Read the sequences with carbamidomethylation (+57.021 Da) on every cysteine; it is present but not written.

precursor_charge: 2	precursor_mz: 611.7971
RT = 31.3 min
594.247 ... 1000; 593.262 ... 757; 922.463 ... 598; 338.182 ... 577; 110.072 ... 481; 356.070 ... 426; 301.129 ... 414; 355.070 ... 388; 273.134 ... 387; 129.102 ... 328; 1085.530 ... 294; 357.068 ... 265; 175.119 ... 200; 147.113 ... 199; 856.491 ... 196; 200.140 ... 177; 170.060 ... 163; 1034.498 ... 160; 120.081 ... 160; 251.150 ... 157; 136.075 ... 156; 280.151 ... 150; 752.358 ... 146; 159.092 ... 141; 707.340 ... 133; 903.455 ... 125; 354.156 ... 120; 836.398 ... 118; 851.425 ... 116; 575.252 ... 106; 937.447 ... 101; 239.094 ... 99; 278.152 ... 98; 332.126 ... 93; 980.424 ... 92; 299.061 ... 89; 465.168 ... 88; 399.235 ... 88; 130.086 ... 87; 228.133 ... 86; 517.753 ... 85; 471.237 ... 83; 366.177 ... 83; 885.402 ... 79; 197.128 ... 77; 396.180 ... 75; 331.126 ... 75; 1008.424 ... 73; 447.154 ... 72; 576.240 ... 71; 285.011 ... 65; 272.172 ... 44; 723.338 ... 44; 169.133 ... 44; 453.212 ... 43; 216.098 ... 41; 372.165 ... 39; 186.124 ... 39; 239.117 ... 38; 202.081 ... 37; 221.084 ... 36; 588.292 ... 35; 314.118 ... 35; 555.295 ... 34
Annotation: 175.119 (y1+ +R), 338.182 (y2+ +Y), 453.212 (y3+ +D), 752.358 (y6+ +LAD), 851.425 (y7+ +V), 922.463 (y8+ +A), 1085.530 (y9+ +Y), 301.129 (b2+ +HY), 372.165 (b3+ +A), 471.237 (b4+ +V), 885.402 (b8+), 354.156 (b3-H2O+), 273.134 (a2+), 110.072 (immonium H), 136.075 (immonium Y)
Candidate peptides:
  HYAVLADDYR (confidence 0.99)
Modified residues: none; Formula: C55H79N15O17; Theoretical neutral mass: 1221.5778 Da; Precursor error: +1.5 ppm; Share of listed intensity explained: 34%; Cleavages seen: 7 of 9; From protein: Mitochondrial disaggregase (CLPB, Q9H078); Protein positions: 271-280; Measured neutral mass: 1221.580 Da; Order not fixed by the main ion series: L5-D7

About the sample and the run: This sample is of Homo sapiens origin. These are HCD spectra.